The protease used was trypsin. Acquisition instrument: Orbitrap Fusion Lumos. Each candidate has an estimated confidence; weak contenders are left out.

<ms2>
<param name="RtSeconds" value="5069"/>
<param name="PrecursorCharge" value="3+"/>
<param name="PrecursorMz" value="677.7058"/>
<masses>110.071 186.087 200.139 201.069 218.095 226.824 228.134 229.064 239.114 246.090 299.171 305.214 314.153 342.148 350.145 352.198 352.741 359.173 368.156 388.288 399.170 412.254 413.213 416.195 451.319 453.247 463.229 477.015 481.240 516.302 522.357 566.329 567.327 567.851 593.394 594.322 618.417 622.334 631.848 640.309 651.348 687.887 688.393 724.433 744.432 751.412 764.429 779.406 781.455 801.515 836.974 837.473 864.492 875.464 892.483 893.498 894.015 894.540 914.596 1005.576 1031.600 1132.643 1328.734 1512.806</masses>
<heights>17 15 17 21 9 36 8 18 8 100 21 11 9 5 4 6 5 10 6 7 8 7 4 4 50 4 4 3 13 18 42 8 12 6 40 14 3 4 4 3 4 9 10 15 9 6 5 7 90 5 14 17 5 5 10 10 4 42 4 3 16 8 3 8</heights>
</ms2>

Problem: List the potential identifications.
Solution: MNIGQILETHLGMAAK[+304.2071], very strong

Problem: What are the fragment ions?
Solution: 451.319 y1 +K[+304.2071], 522.357 y2 +A, 593.394 y3 +A, 724.433 y4 +M, 781.455 y5 +G, 894.540 y6 +L, 1031.600 y7 +H, 516.302 y7²⁺, 1132.643 y8 +T, 687.887 y10²⁺ +LE, 744.432 y11²⁺ +I, 836.974 y13²⁺ +GQ, 246.090 b2 +MN, 359.173 b3 +I, 416.195 b4 +G, 764.429 y5-NH3, 229.064 b2-NH3, 342.148 b3-NH3, 399.170 b4-NH3, 640.309 b6-NH3, 218.095 a2, 186.087 internal GQ, 200.139 internal NI-CO, 228.134 internal NI, 239.114 internal TH, 299.171 internal IGQ, 350.145 internal ETH-H2O, 352.198 internal THL, 368.156 internal ETH, 412.254 internal IGQI, 413.213 internal NIGQ, 481.240 internal LETH, 110.071 immonium H, 305.214 intact tag, 688.393 y10²⁺+i, 837.473 y13²⁺+i